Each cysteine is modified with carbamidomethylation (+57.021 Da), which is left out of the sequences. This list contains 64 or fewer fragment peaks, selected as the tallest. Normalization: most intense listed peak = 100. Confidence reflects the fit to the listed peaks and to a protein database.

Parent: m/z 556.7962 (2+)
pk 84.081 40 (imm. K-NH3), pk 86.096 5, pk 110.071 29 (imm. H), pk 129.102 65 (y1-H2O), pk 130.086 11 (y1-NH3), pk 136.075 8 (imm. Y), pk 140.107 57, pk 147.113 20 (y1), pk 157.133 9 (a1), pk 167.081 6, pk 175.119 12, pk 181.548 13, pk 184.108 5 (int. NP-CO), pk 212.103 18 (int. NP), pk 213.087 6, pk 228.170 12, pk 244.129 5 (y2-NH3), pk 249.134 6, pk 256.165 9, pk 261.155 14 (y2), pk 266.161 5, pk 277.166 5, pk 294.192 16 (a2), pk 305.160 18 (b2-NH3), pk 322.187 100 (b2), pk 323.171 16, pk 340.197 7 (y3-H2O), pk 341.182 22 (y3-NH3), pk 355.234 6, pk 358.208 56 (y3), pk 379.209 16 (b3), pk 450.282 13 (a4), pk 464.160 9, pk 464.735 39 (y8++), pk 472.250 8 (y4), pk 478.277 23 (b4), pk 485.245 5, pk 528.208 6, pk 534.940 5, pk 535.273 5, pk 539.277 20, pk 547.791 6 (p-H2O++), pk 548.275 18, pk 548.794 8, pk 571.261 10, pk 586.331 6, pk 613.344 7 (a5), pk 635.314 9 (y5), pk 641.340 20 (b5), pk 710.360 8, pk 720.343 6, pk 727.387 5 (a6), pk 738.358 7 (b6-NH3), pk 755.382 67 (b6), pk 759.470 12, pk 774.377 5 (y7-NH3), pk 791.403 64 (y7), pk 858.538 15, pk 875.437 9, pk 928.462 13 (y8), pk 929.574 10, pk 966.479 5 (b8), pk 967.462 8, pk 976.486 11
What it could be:
1. K[Propionyl]HGVYNPNK: 70%
2. [Propionyl]-KHGVYNPNK: 15%
Taxon: Homo sapiens

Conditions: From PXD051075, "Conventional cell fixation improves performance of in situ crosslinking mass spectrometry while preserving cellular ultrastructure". Organisms in this study: Escherichia coli and Homo sapiens. Recorded for this sample: strain: A549; material: cells; treatment: 4% formaldehyde fixation; dose: 1 mM labeling reagent; time: 30 min labeling; medium: Ham's F-12K with 10% FBS. Protease for the digest: trypsin. These are HCD spectra acquired on Orbitrap Eclipse.